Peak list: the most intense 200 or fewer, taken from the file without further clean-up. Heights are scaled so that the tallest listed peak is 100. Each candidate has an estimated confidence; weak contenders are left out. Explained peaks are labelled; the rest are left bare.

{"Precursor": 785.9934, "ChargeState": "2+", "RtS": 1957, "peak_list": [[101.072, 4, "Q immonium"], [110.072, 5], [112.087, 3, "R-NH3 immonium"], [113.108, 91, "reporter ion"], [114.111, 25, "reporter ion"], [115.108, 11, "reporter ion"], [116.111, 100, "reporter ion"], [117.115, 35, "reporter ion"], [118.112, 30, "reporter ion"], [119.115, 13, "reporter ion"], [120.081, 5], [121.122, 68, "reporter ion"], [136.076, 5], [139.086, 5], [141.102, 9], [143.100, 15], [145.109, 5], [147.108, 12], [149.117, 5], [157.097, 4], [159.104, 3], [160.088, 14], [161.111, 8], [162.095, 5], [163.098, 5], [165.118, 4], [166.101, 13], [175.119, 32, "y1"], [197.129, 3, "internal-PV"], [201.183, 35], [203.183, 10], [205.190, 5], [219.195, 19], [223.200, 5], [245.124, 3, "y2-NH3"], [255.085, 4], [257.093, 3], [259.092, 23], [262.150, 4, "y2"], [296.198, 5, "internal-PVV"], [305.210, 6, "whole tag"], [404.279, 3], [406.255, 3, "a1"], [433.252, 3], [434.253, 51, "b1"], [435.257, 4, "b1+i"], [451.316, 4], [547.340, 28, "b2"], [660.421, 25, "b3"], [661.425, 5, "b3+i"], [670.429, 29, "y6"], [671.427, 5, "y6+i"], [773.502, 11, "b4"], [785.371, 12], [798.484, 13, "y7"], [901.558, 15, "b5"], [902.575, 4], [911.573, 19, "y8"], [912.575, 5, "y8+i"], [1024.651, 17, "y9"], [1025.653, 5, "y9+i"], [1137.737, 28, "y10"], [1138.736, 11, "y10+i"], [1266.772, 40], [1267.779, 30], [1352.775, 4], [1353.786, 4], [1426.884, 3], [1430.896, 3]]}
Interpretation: [iTRAQ8plex]-ELLLQPVVISR
Match confidence: 0.99
Modifications: an iTRAQ 8-plex tag on the N-terminus; Calculated mass: 1569.9761 Da; Share of listed intensity explained: 68%; Bonds covered: 7 of 10; Measured neutral mass: 1569.972 Da; Stretches of unproven order: P6-I9

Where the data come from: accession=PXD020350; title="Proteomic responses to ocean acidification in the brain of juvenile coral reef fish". Biological source: Acanthochromis polyacanthus. The sample: material: whole brain; time: juvenile, 5 weeks old; extract: protein, tryptic peptides, SCX fractionated; mixed channels: control and elevated CO2 (short-term, long-term, inter-generational) for sensitive and tolerant parental phenotypes. For digestion, trypsin was used. Mass spectrometer used: Q Exactive HF.